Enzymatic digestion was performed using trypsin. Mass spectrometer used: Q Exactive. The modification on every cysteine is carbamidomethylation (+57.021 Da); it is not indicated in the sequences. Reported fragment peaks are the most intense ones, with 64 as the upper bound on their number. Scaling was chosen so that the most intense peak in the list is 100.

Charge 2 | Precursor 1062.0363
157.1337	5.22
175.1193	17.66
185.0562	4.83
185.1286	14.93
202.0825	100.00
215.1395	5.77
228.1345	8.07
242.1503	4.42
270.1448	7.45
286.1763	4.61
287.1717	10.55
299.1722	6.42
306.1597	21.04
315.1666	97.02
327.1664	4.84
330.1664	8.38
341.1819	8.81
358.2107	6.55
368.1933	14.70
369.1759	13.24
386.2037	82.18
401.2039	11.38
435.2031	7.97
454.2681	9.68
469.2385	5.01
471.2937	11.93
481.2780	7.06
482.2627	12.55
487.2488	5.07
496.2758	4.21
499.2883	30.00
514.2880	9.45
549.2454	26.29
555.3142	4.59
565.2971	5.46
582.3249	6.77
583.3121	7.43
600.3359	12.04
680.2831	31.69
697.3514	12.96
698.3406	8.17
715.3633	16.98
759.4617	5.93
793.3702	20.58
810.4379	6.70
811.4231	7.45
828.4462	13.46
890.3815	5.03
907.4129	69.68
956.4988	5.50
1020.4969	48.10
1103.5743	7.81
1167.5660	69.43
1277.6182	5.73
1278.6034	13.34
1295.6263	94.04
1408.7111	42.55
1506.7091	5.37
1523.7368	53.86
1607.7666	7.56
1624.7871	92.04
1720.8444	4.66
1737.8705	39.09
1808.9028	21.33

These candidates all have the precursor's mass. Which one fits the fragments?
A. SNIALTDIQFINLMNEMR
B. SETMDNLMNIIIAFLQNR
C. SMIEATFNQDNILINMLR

Best fit: A

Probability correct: 99%
Fragment matches:
- internal IA-CO, 157.1337
- y1, 175.1193
- b2-NH3, 185.0562
- internal IA, 185.1286
- b2, 202.0825
- internal LT, 215.1395
- internal NI, 228.1345
- internal IQ, 242.1503
- internal ALT, 286.1763
- a3, 287.1717
- internal NIA, 299.1722
- y2, 306.1597
- b3, 315.1666
- internal LTD, 330.1664
- a4, 358.2107
- b4-H2O, 368.1933
- b4-NH3, 369.1759
- b4, 386.2037
- internal ALTD, 401.2039
- y3, 435.2031
- a5, 471.2937
- b5-H2O, 481.2780
- b5-NH3, 482.2627
- b5, 499.2883
- y4, 549.2454
- b6-H2O, 582.3249
- b6-NH3, 583.3121
- b6, 600.3359
- y5, 680.2831
- b7-H2O, 697.3514
- b7-NH3, 698.3406
- b7, 715.3633
- y6, 793.3702
- b8-H2O, 810.4379
- b8-NH3, 811.4231
- b8, 828.4462
- y7-NH3, 890.3815
- y7, 907.4129
- b9, 956.4988
- y8, 1020.4969
- b10, 1103.5743
- y9, 1167.5660
- y10-H2O, 1277.6182
- y10-NH3, 1278.6034
- y10, 1295.6263
- y11, 1408.7111
- y12-NH3, 1506.7091
- y12, 1523.7368
- y13-NH3, 1607.7666
- y13, 1624.7871
- y14-NH3, 1720.8444
- y14, 1737.8705
- y15, 1808.9028